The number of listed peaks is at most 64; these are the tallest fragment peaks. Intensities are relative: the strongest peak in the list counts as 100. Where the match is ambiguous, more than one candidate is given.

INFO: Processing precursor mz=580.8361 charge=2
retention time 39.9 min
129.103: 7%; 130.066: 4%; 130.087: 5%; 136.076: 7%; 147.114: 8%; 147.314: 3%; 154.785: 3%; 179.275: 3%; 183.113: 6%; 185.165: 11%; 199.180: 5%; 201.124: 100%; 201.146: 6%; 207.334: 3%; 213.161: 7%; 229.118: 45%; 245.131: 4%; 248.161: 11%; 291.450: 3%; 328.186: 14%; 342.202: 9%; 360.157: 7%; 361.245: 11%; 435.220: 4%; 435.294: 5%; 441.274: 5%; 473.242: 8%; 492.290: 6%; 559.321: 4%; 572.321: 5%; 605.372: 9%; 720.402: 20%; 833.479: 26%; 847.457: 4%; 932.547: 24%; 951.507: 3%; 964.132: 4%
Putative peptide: DIVLDLMITK
Certainty: almost certain, 99%
Modifications: none; Elemental formula: C52H93N11O16S; Monoisotopic mass: 1159.6522 Da; Bonds covered: 8 of 9; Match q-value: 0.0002; Observed mass: 1159.658 Da; Stretches of unproven order: D1-I2
Assignments:
129.10,y1-18
130.09,y1-17
147.11,y1
185.17,internal IV-28
201.12,a2
213.16,internal IV
229.12,b2
245.13,internal LM
248.16,y2
328.19,b3
342.20,internal LDL
360.16,internal DLM
361.25,y3
441.27,b4
473.24,internal LDLM
492.29,y4
572.32,parent-17^2
605.37,y5
720.40,y6
833.48,y7
932.55,y8

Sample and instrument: Cleaved with trypsin. The fragmentation method was HCD.